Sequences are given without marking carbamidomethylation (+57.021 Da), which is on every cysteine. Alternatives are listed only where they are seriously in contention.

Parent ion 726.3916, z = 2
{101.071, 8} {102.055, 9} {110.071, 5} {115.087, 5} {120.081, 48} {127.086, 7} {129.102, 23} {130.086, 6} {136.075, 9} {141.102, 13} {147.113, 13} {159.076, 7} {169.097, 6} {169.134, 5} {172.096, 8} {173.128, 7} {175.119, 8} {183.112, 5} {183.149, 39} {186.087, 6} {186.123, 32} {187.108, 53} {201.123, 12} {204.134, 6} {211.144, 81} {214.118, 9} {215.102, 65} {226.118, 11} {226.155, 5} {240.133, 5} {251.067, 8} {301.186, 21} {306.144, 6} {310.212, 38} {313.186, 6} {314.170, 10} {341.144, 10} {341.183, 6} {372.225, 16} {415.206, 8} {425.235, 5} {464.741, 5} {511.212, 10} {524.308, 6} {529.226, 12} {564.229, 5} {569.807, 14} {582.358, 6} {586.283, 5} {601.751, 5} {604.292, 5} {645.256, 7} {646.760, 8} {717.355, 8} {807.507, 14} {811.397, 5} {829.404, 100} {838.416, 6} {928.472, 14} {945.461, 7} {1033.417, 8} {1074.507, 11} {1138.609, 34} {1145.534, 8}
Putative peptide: DVVPLVPQDSTPGK (0.99)
Chemical formula: C64H106N16O22 | Precursor mass error: +1.3 ppm | Matched intensity: 52% | Bonds covered: 8 of 13 | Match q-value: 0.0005 | Observed mass: 1450.769 Da | Order not shown by the fragments: D1-V2, P4-L5, P7-Q8, D9-T11
Peak identities:
{101.071, 8} [immonium Q] {102.055, 9} [n/a] {110.071, 5} [n/a] {115.087, 5} [n/a] {120.081, 48} [n/a] {127.086, 7} [n/a] {129.102, 23} [y1-18] {130.086, 6} [y1-17] {136.075, 9} [n/a] {141.102, 13} [n/a] {147.113, 13} [y1] {159.076, 7} [n/a] {169.097, 6} [n/a] {169.134, 5} [n/a] {172.096, 8} [n/a] {173.128, 7} [n/a] {175.119, 8} [n/a] {183.112, 5} [n/a] {183.149, 39} [n/a] {186.087, 6} [n/a] {186.123, 32} [y2-18] {187.108, 53} [a2] {201.123, 12} [n/a] {204.134, 6} [y2] {211.144, 81} [n/a] {214.118, 9} [n/a] {215.102, 65} [b2] {226.118, 11} [n/a] {226.155, 5} [n/a] {240.133, 5} [n/a] {251.067, 8} [n/a] {301.186, 21} [y3] {306.144, 6} [n/a] {310.212, 38} [int VPL] {313.186, 6} [n/a] {314.170, 10} [b3] {341.144, 10} [int PQD] {341.183, 6} [n/a] {372.225, 16} [n/a] {415.206, 8} [y8^2+] {425.235, 5} [n/a] {464.741, 5} [y9^2+] {511.212, 10} [n/a] {524.308, 6} [b5] {529.226, 12} [int PQDST] {564.229, 5} [n/a] {569.807, 14} [y11^2+] {582.358, 6} [n/a] {586.283, 5} [y6-18] {601.751, 5} [n/a] {604.292, 5} [y6] {645.256, 7} [n/a] {646.760, 8} [n/a] {717.355, 8} [n/a] {807.507, 14} [n/a] {811.397, 5} [y8-18] {829.404, 100} [y8] {838.416, 6} [n/a] {928.472, 14} [y9] {945.461, 7} [n/a] {1033.417, 8} [n/a] {1074.507, 11} [n/a] {1138.609, 34} [y11] {1145.534, 8} [n/a]

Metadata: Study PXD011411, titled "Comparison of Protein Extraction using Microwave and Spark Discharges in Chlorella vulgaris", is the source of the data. Material from Chlorella vulgaris was analysed. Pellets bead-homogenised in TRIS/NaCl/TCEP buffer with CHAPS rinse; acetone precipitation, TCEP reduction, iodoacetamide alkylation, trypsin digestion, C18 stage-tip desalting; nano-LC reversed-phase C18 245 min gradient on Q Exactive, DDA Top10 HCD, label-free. Proteolysis was carried out with trypsin. The peptide ions were fragmented by HCD; the mass spectrometer was Q Exactive.